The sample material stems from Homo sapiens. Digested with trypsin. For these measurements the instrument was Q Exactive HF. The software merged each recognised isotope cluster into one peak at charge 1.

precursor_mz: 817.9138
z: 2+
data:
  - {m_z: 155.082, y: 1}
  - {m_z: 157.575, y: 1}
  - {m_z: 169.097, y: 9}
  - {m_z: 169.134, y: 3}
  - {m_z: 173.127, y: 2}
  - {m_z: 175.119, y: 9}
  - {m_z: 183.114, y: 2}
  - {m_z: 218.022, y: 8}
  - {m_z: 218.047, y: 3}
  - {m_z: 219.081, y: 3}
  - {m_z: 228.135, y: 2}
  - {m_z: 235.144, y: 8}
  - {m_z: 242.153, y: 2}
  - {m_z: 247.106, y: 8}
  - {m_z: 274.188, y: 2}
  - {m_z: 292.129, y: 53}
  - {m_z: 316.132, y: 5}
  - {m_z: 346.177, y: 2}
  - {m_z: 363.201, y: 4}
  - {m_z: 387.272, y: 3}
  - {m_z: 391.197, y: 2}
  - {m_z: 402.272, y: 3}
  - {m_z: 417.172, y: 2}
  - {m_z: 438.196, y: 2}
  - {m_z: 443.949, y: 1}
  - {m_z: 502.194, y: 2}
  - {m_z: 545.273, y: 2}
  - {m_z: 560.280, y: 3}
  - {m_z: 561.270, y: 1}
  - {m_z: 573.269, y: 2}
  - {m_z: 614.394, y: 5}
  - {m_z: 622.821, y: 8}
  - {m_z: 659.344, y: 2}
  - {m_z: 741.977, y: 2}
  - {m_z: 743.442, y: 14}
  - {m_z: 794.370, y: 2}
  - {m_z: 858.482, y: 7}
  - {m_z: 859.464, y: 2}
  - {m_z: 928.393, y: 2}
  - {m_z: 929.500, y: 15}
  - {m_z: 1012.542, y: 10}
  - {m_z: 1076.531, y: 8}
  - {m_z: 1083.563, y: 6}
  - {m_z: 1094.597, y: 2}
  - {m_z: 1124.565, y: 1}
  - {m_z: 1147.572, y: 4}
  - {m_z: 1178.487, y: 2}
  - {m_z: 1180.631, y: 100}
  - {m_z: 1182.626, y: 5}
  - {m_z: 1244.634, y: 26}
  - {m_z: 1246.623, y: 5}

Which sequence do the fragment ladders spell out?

The precursor appears at m/z 817.9138 with charge 2+; its neutral mass is 1633.813 Da.

y ladder, starting at 19.018 for water plus a proton, read from the C-terminus:
y1 175.119: +156.101 = R
y2 274.188: +99.069 = V
y3 387.272: +113.084 = L/I
y5 614.394: +227.122 = a gap (could be A + R, or L/I + N, or Q + V, in either order)
y6 743.442: +129.048 = E
y7 858.482: +115.040 = D
y8 929.500: +71.018 = A
y9 1076.531: +147.031 = M(+15.99)
y10 1147.572: +71.041 = A
y11 1244.634: +97.062 = P
Spacing between the final y ion and MH+: 390.19 = a gap of unknown composition

b fragments, read from the N-terminus, starting with one proton (1.007):
b 292.129: +291.122 = a gap (could be Q + Y, in either order)
b 391.197: +99.068 = V

Result: [291.122]VPAM[+15.9949]ADE[227.122]LVR, incomplete where a mass is shown. Any L could be I.

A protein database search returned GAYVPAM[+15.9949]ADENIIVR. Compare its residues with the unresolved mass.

The gap of 291.122 is GAY, calculated 291.122.
The gap of 227.122 is NI, calculated 227.127.
Calculated mass 1633.813 Da; observed 1633.813 Da.

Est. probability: 99%
Peak labels: int. PA 169.097, y1 175.119, int. AM[+15.9949] 219.081, int. NI 228.135, y2 274.188, b3 292.129, int. PAM[+15.9949] 316.132, a4 363.201, y3 387.272, b4 391.197, int. PAM[+15.9949]AD 502.194, y5 614.394, y11^2+ 622.821, y6 743.442, y7 858.482, y8 929.500, y9-CH4SO 1012.542, y9 1076.531, y10 1147.572, y11-CH4SO 1180.631, y11 1244.634